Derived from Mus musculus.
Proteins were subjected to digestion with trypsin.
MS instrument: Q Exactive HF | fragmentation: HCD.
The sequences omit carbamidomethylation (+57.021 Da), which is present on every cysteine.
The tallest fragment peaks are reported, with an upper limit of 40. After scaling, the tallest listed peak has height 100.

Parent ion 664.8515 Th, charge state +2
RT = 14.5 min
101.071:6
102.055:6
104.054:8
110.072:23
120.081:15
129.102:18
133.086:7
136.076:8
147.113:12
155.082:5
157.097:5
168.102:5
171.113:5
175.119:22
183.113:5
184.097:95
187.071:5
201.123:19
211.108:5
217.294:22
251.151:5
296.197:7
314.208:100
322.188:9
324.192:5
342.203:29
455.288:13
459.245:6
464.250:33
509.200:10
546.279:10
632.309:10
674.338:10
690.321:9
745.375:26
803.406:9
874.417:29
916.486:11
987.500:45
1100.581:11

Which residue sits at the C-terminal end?
The residue is arginine (R).

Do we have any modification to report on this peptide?
Yes, succinylation on K1.

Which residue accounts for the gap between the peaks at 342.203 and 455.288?
For a gap of 113.085, the match is leucine or isoleucine (L/I), with residue mass 113.084.

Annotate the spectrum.
101.071 imm(Q), 102.055 imm(E), 110.072 imm(H), 120.081 imm(F), 175.119 y1, 201.123 a1, 314.208 a2, 322.188 y2, 324.192 b2-H2O, 342.203 b2, 455.288 b3, 459.245 y3, 546.279 y4, 674.338 y5, 745.375 y6, 874.417 y7, 987.500 y8, 1100.581 y9

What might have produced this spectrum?
K[Succinyl]LLEAQSHFR
Probability: 0.99

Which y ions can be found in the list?
y1, y2, y3, y4, y5, y6, y7, y8 and y9.

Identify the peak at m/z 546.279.
m/z 546.279 is y4: the last 4 residues (SHFR), charge 1+.

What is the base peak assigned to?
The identity of the m/z 314.208 peak is a2: the first 2 residues (KL), charge 1+, minus CO.